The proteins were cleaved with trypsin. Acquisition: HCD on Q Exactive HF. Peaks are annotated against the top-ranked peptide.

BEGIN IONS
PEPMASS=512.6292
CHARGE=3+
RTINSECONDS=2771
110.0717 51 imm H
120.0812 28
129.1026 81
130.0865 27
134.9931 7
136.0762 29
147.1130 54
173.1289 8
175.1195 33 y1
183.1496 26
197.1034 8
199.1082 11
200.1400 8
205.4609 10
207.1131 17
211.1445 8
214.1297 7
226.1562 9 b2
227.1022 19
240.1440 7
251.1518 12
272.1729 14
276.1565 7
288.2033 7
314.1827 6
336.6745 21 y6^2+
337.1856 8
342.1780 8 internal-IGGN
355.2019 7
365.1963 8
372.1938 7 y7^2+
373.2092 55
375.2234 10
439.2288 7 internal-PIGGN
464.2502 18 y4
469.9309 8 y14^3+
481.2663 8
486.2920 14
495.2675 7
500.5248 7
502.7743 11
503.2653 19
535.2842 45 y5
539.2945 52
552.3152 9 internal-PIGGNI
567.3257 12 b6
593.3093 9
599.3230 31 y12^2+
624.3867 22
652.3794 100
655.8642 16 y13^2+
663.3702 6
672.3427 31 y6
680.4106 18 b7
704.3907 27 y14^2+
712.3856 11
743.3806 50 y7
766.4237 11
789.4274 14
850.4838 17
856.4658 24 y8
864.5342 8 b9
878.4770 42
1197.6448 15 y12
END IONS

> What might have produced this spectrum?
KPIGGNIIAHASTTR [99%]